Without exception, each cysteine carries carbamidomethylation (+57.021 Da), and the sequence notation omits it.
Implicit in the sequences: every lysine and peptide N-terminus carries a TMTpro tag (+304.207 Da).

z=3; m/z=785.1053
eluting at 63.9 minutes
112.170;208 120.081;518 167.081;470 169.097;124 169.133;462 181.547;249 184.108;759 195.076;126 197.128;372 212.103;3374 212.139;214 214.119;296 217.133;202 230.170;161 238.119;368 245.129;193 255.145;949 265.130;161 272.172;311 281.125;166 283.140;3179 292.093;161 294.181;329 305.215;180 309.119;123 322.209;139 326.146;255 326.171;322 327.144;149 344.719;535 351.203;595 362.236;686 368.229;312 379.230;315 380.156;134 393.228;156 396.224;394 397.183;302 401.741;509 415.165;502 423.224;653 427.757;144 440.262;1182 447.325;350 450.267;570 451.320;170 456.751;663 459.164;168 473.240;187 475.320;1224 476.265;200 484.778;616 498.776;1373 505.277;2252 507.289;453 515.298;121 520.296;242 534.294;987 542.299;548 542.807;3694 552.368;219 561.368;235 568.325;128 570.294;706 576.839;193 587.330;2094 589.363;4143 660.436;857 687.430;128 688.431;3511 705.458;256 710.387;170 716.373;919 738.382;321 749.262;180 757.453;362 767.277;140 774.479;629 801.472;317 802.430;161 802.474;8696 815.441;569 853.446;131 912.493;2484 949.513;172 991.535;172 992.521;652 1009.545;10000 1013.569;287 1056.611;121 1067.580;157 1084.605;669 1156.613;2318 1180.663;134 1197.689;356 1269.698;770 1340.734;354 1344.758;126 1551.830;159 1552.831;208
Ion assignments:
| m/z | ion |
|---|---|
| 120.08 | F immonium |
| 169.10 | internal PA |
| 169.13 | internal PV-CO |
| 184.11 | internal NP-CO |
| 197.13 | internal PV |
| 212.10 | internal NP |
| 214.12 | internal NV |
| 217.13 | internal FP-CO |
| 245.13 | internal FP |
| 255.15 | y2-NH3 |
| 272.17 | y2 |
| 283.14 | internal PNA |
| 294.18 | internal PPV |
| 305.22 | intact tag |
| 326.15 | internal NPN |
| 326.17 | internal PVE |
| 362.24 | b1 |
| 396.22 | internal PNAL |
| 397.18 | internal NPNA |
| 423.22 | internal PPVE |
| 440.26 | y4 |
| 447.33 | a2 |
| 456.75 | y8(2+) |
| 473.24 | internal PVEF |
| 475.32 | b2 |
| 505.28 | y9(2+) |
| 561.37 | a3 |
| 570.29 | internal PPVEF |
| 587.33 | y5 |
| 589.36 | b3 |
| 660.44 | a4 |
| 688.43 | b4 |
| 716.37 | y6 |
| 774.48 | a5 |
| 802.47 | b5 |
| 815.44 | y7 |
| 912.49 | y8 |
| 991.54 | y9-H2O |
| 992.52 | y9-NH3 |
| 1009.55 | y9 |
| 1013.57 | b7 |
| 1056.61 | a8 |
| 1067.58 | b8-NH3 |
| 1084.61 | b8 |
| 1156.61 | y10 |
| 1180.66 | b9-NH3 |
| 1197.69 | b9 |
| 1269.70 | y11 |
| 1340.73 | y12 |
| 1344.76 | b10 |
| 1551.83 | y14 |
| 1552.83 | y14 13C |
Top hit: GINVNPNALFPPVEFPAPR (99%)
Mass error: +1.1 ppm
Intensity explained: 77%
Backbone bonds with an ion: 15 of 18
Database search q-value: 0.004
Measured neutral mass: 2352.294 Da
Cleavage: one end was not made by the enzyme

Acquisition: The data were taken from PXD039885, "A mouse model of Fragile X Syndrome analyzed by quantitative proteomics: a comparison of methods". Species sampled: Mus musculus. Sample details: material: cerebellum; tmt mix: wild type and Fmr1 knockout. Peptides were produced with trypsin as the protease. Precursors were fragmented using HCD; instrument: Orbitrap Eclipse.